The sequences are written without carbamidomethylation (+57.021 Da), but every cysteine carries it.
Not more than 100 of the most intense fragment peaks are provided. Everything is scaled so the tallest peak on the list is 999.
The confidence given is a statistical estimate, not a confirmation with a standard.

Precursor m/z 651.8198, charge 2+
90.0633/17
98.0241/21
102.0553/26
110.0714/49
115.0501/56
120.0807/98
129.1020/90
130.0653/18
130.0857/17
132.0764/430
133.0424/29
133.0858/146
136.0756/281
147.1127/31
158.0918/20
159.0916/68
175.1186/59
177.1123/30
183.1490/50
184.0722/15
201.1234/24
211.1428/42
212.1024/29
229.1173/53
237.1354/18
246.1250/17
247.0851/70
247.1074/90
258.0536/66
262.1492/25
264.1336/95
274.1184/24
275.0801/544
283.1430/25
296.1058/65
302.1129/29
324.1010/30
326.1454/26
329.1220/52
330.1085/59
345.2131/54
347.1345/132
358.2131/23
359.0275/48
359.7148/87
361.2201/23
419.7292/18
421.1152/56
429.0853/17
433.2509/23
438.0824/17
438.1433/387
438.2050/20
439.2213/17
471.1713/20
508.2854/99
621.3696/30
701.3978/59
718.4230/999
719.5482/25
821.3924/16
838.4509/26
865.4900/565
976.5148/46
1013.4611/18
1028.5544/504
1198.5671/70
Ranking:
  NCYFPIFVSR | 99%
Calculated mass: 1301.6227 Da
Precursor error: +1.8 ppm
Intensity explained: 67%
Bonds covered: 8 of 9
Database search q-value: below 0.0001
Protein's organism: Nezara viridula
Matched peaks: 175.12 is y1; 262.15 is y2; 361.22 is y3; 508.29 is y4; 621.37 is y5; 718.42 is y6; 359.71 is y6²⁺; 865.49 is y7; 433.25 is y7²⁺; 1028.55 is y8; 275.08 is b2; 438.14 is b3; 158.09 is y1-NH3; 701.40 is y6-NH3; 258.05 is b2-NH3; 421.12 is b3-NH3; 247.09 is a2; 183.15 is PI-CO internal; 211.14 is PI internal; 296.11 is CY-CO internal; 324.10 is CY internal; 358.21 is FPI internal; 471.17 is CYF internal; 120.08 is immonium F; 133.04 is immonium C(cam); 136.08 is immonium Y

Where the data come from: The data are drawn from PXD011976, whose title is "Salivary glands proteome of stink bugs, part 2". Sample species: Nezara viridula. Salivary glands from four mature females dissected, crushed and sonicated in extraction buffer; reduced, alkylated, cleaned up with a 2D Clean-Up Kit, digested in solution with trypsin; LC-MS/MS on Q Exactive Plus, positive ion mode. Conditions of this sample: material: salivary glands; sex and stage: mature female; extract: soluble protein extract, trypsin digest. Enzyme: trypsin. The mass spectrometer was Q Exactive Plus.